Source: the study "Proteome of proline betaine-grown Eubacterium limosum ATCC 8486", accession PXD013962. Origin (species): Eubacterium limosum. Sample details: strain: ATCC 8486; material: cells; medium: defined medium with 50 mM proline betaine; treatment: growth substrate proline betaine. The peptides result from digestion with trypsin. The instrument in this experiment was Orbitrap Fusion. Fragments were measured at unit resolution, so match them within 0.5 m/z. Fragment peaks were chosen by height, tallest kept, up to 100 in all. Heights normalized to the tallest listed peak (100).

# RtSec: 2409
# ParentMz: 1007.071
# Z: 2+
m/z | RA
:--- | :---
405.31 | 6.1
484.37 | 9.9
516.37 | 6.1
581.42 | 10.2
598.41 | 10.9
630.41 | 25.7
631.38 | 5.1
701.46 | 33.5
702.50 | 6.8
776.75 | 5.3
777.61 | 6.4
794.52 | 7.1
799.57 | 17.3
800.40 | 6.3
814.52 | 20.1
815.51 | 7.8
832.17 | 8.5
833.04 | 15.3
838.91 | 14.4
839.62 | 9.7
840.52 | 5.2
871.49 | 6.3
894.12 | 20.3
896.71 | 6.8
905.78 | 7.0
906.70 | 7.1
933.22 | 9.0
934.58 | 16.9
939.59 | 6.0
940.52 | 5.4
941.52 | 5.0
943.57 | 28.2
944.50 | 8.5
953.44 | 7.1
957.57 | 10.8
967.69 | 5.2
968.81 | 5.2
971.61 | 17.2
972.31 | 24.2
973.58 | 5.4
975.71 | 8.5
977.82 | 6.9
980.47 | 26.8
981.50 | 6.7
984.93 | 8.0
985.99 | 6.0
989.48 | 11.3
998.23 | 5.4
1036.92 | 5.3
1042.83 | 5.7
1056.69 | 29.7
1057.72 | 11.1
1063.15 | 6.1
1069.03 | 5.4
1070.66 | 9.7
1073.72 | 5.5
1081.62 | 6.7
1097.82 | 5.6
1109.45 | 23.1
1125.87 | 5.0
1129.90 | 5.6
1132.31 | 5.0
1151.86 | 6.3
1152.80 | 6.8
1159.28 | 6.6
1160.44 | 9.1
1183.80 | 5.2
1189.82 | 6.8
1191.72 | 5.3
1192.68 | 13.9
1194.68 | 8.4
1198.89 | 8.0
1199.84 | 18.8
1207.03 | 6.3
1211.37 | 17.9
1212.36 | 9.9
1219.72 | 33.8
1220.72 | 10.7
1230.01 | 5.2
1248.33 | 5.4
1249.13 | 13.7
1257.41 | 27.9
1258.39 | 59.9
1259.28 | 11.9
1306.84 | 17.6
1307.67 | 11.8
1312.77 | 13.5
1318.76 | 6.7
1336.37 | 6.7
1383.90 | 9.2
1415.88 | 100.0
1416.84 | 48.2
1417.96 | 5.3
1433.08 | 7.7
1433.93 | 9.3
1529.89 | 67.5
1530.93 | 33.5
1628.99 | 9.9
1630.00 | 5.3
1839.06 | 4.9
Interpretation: LISAVNPVYLEIANDIIR
Probability correct: 99%
Alternative assignments: -
Modifications: none
Calculated monoisotopic mass: 2012.1306 Da
Intensity explained: 49%
Protein match: PTS regulator protein (B2M23_10375, A0AAC9W366)
Residues: 64-81
Species: Eubacterium limosum
Observed mass: 2012.127 Da
Order taken from the database: S3-A4, D15-I17
Peak assignments:
- y4, 516.37
- y5 +N, 630.41
- y6 +A, 701.46
- y7 +I, 814.52
- y8 +E, 943.57
- y9 +L, 1056.69
- y10 +Y, 1219.72
- y11 +V, 1318.76
- y12 +P, 1415.88
- y13 +N, 1529.89
- y14 +V, 1628.99
- y16²⁺ +SA, 894.12
- b5, 484.37
- b6 +N, 598.41
- b8 +PV, 794.52
- b9 +Y, 957.57
- b10 +L, 1070.66
- b11 +E, 1199.84
- b12 +I, 1312.77
- b13 +A, 1383.90
- b17, 1839.06
- b6-NH3, 581.42
- b8-NH3, 777.61
- b9-H2O, 939.59
- prec-H2O²⁺, 998.23
- y5+i, 631.38
- y6+i, 702.50
- y7+i, 815.51
- y8+i, 944.50
- y9+i, 1057.72
- y10+i, 1220.72
- y12+i, 1416.84
- y13+i, 1530.93
- y14+i, 1630.00